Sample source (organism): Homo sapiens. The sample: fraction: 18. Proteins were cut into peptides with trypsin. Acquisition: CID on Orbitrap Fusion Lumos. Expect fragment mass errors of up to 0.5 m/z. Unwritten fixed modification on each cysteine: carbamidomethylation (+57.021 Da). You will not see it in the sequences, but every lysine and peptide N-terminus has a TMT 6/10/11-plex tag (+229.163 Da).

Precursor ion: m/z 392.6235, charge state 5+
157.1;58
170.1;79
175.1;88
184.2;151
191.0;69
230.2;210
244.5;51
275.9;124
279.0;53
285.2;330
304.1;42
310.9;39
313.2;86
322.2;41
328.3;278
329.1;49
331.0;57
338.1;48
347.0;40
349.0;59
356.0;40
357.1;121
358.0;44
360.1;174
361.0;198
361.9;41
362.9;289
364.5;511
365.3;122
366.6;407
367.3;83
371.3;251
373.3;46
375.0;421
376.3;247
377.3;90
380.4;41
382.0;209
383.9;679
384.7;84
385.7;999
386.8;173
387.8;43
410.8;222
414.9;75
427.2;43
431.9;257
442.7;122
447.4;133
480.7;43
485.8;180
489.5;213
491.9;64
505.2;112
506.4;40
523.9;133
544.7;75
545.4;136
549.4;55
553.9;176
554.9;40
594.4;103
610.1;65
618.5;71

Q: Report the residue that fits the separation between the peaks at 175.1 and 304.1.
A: A difference of 129.0 is observed; it matches glutamate (E), residue mass 129.0.

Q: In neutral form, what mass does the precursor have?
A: From (m/z − 1.00728) × 5 we get 1958.081 Da.

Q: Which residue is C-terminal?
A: The residue is arginine (R).

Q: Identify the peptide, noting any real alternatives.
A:
#1 HKEEDKNSER (confident)

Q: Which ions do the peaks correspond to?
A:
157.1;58 ?
170.1;79 ?
175.1;88 y1
184.2;151 b1++
191.0;69 ?
230.2;210 ?
244.5;51 ?
275.9;124 ?
279.0;53 ?
285.2;330 ?
304.1;42 y2
310.9;39 ?
313.2;86 ?
322.2;41 ?
328.3;278 ?
329.1;49 ?
331.0;57 ?
338.1;48 ?
347.0;40 ?
349.0;59 ?
356.0;40 ?
357.1;121 ?
358.0;44 ?
360.1;174 ?
361.0;198 ?
361.9;41 ?
362.9;289 b2++
364.5;511 ?
365.3;122 ?
366.6;407 b5+++
367.3;83 b1
371.3;251 ?
373.3;46 ?
375.0;421 ?
376.3;247 ?
377.3;90 ?
380.4;41 ?
382.0;209 ?
383.9;679 ?
384.7;84 ?
385.7;999 ?
386.8;173 ?
387.8;43 ?
410.8;222 ?
414.9;75 ?
427.2;43 ?
431.9;257 y5++
442.7;122 ?
447.4;133 ?
480.7;43 ?
485.8;180 ?
489.5;213 y6++
491.9;64 ?
505.2;112 y4
506.4;40 y4 M+1
523.9;133 ?
544.7;75 ?
545.4;136 ?
549.4;55 b5++
553.9;176 y7++
554.9;40 ?
594.4;103 ?
610.1;65 ?
618.5;71 y8++

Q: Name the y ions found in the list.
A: y1, y2, y4, y5, y6, y7 and y8.

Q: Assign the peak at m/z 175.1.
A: The ion observed at m/z 175.1 is y1. It represents the last residue (R), charge 1+.

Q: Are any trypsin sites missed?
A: Missed cleavages: 2; C-terminal to K2 and K6.

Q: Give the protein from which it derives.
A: Bcl-2-associated transcription factor 1 (BCLAF1, Q9NYF8), residues 478 to 487.